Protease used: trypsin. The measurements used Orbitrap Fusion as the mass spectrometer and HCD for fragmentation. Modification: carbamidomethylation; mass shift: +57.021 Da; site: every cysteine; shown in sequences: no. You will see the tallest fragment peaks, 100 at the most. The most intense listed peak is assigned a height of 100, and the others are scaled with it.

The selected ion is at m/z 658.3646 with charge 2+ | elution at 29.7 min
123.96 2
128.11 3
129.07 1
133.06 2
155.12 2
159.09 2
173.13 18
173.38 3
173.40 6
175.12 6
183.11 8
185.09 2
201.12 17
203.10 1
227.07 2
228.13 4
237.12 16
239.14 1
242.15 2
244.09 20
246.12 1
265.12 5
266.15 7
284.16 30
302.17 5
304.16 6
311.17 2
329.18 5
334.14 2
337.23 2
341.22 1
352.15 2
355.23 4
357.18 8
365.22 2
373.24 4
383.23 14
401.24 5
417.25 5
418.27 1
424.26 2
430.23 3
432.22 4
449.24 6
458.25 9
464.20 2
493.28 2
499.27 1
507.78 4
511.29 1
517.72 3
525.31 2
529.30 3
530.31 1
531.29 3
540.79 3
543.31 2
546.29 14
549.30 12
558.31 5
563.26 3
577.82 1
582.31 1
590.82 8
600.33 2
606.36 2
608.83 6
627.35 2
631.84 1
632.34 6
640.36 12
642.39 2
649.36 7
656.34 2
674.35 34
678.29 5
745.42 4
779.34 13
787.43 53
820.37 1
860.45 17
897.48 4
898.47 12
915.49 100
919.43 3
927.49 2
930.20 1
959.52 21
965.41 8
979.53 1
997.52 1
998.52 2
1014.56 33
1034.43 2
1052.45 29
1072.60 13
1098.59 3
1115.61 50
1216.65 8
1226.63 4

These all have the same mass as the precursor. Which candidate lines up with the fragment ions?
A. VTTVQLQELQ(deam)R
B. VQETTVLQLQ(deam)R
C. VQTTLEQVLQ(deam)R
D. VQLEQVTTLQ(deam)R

Selected: A, VTTVQLQELQ(deam)R. Matching b and y ions: 19 for A, 7 for B, 9 for C and 7 for D.

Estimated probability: 99%
What each peak is: 173.13 (a2) | 175.12 (y1) | 183.11 (b2-H2O) | 185.09 (int(TT-H2O)) | 201.12 (b2) | 203.10 (int(TT)) | 228.13 (int(VQ)) | 242.15 (int(QL)) | 284.16 (b3-H2O) | 302.17 (b3) | 304.16 (y2) | 311.17 (int(TVQ-H2O)) | 329.18 (int(TVQ)) | 341.22 (int(VQL)) | 373.24 (a4) | 383.23 (b4-H2O) | 401.24 (b4) | 417.25 (y3) | 430.23 (int(TTVQ)) | 449.24 (y7-H2O^2) | 458.25 (y7^2) | 499.27 (y8-NH3^2) | 507.78 (y8^2) | 511.29 (b5-H2O) | 529.30 (b5) | 546.29 (y4) | 549.30 (y9-H2O^2) | 558.31 (y9^2) | 608.83 (y10^2) | 642.39 (b6) | 649.36 (parent-H2O^2) | 656.34 (y5-H2O) | 674.35 (y5) | 787.43 (y6) | 897.48 (y7-H2O) | 898.47 (y7-NH3) | 915.49 (y7) | 1014.56 (y8) | 1098.59 (y9-NH3) | 1115.61 (y9) | 1216.65 (y10)